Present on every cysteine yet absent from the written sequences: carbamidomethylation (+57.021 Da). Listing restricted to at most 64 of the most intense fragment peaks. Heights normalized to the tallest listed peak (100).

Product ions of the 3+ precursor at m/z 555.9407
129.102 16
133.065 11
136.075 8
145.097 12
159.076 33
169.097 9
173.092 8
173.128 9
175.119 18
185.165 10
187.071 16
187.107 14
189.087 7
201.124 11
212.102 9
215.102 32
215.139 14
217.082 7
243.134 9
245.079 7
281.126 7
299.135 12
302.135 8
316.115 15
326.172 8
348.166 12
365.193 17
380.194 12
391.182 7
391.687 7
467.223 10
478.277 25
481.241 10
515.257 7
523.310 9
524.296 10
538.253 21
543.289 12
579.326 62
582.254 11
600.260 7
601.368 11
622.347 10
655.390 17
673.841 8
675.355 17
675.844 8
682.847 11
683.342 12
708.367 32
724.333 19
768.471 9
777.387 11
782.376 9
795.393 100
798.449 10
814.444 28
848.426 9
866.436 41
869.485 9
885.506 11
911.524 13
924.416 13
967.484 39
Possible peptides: {"VDSPGGSVTASETIW(+3.99)R": "fairly high, 90%"}
Monoisotopic mass: 1664.8006 Da
Bonds covered: 11 of 15
Organism: Mycobacterium tuberculosis
Measured neutral mass: 1664.800 Da
Order not shown by the fragments: V1-D2, P4-S7
Peaks accounted for:
* 175.119 = y1
* 365.193 = y2
* 478.277 = y3
* 579.326 = y4
* 708.367 = y5
* 795.393 = y6
* 866.436 = y7
* 967.484 = y8
* 682.847 = y13(2+)
* 215.102 = b2
* 302.135 = b3
* 600.260 = b7
* 348.166 = y2-NH3
* 777.387 = y6-H2O
* 848.426 = y7-H2O
* 673.841 = y13-H2O(2+)
* 582.254 = b7-H2O
* 187.107 = a2
* 145.097 = int. TA-CO
* 159.076 = int. AS
* 173.092 = int. TA
* 173.128 = int. VT-CO
* 189.087 = int. SE-CO
* 201.124 = int. VT
* 212.102 = int. PGG
* 215.139 = int. TI
* 217.082 = int. SE
* 299.135 = int. SPGG

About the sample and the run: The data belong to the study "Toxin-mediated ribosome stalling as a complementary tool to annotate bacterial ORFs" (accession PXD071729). organism=Mycobacterium tuberculosis H37Rv. The protease here was trypsin. Instrument = Orbitrap Eclipse.